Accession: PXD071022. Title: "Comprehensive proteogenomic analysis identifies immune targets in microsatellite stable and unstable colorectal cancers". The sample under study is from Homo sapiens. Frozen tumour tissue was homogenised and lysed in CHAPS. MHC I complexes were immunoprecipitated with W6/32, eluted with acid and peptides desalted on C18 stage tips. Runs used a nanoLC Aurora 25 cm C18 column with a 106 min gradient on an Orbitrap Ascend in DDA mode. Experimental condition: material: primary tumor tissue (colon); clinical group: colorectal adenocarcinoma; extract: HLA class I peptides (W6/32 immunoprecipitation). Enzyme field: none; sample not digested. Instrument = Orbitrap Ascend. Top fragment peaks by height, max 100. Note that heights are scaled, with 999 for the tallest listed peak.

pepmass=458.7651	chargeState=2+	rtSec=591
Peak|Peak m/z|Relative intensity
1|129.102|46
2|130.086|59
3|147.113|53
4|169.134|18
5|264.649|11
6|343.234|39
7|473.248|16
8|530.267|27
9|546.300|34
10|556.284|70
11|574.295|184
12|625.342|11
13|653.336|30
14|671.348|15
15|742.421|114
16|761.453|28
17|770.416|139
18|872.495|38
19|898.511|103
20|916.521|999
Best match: RTGTGTPVK - 99%
Modifications: none | Chemical formula: C38H69N13O13 | Calculated mass: 915.5138 Da | Matched intensity: 88% | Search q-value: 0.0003 | Source protein: Zinc finger protein 644 (ZNF644, Q9H582) | Order not shown by the fragments: R1-G5
Explained peaks: y1-H2O (129.102) | y1-NH3 (130.086) | y1 (147.113) | y3 (343.234) | b5 (473.248) | a6 (546.300) | b6-H2O (556.284) | b6 (574.295) | b7-H2O (653.336) | b7 (671.348) | a8 (742.421) | b8 (770.416) | p (916.521)